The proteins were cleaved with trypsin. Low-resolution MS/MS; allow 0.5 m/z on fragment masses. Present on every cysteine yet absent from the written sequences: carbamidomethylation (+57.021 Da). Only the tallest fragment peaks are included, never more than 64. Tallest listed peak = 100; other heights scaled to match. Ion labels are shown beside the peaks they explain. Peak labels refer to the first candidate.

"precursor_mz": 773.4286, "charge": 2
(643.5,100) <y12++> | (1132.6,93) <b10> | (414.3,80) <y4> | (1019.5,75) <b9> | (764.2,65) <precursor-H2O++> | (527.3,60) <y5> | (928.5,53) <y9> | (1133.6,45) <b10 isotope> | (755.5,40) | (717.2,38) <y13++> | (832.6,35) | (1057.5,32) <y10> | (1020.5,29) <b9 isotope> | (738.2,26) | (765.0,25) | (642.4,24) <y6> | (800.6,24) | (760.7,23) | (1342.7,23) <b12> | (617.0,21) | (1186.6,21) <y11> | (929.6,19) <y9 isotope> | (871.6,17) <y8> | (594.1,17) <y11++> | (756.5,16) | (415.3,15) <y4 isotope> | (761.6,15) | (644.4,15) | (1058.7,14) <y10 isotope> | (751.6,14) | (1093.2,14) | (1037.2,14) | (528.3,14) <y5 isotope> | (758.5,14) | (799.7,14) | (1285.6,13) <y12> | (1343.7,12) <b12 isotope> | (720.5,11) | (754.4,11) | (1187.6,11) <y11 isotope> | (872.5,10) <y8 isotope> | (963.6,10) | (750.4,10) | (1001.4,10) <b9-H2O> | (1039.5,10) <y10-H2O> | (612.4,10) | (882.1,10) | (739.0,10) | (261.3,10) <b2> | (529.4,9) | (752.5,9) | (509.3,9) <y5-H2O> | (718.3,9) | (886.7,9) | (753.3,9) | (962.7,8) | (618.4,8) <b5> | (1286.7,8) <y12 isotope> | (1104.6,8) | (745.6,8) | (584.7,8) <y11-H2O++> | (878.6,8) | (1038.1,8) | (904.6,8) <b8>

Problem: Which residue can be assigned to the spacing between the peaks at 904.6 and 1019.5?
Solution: The match is aspartate (D): gap 114.9, residue mass 115.0.

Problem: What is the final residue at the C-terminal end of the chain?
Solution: That is lysine (K).

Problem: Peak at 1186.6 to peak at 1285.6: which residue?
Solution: The step is 99.0; valine (V) has residue mass 99.1 and matches it.

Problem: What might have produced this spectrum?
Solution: IFVEEGTKDIPIGK (99%)